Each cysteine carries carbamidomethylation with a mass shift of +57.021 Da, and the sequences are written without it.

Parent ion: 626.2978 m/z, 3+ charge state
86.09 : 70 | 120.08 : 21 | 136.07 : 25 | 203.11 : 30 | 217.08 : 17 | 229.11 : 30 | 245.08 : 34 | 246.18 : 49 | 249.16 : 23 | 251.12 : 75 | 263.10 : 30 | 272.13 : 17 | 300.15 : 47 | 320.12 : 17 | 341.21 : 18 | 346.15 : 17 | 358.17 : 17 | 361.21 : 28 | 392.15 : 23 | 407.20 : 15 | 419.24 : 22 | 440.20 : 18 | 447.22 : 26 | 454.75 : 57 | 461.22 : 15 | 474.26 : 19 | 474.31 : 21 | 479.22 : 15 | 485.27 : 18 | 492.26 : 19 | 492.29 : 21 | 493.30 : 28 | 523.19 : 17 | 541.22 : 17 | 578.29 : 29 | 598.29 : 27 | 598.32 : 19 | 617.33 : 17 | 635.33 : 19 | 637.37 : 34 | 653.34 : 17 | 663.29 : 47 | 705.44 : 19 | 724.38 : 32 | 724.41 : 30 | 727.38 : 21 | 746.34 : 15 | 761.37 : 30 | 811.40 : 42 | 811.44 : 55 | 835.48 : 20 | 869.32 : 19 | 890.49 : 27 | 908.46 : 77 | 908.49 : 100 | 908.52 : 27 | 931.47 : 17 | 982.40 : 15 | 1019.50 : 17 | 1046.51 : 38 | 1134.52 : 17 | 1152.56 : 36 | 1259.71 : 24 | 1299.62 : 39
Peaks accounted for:
* 246.18 = y2
* 361.21 = y3
* 637.37 = y5
* 724.38 = y6
* 908.46 = y8
* 454.75 = y8++
* 1152.56 = y10
* 1299.62 = y11
* 300.15 = b3
* 447.22 = b4
* 1019.50 = y9-H2O
* 1134.52 = y10-H2O
* 272.13 = int. PSS
* 479.22 = int. SYLD
* 523.19 = int. MFDE
* 86.09 = Imm-L/I
* 120.08 = Imm-F
Peptide call: ADIFMFDEPSSYLDVK
Certainty: 99%
Modifications: none
Calculated monoisotopic mass: 1875.8601 Da
Error: +6.1 ppm
Intensity explained: 32%
Backbone bonds with an ion: 9 of 15
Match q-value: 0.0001
Source protein: ATP-binding cassette sub-family E member 1 (ABCE1, P61221)
Order taken from the database: A1-I3, D7-E8, P9-S10, Y12-L13, V15-K16

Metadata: The sample was taken from Homo sapiens. Tryptic digest of 4 µg cell lysate injected directly on a 2 m, 100 µm i.d. monolithic silica C18 capillary column; 8 h gradient at 500 nL/min; TripleTOF 5600; UniProt search, 1% FDR. The proteins were cleaved with trypsin. Which instrument? TripleTOF 5600.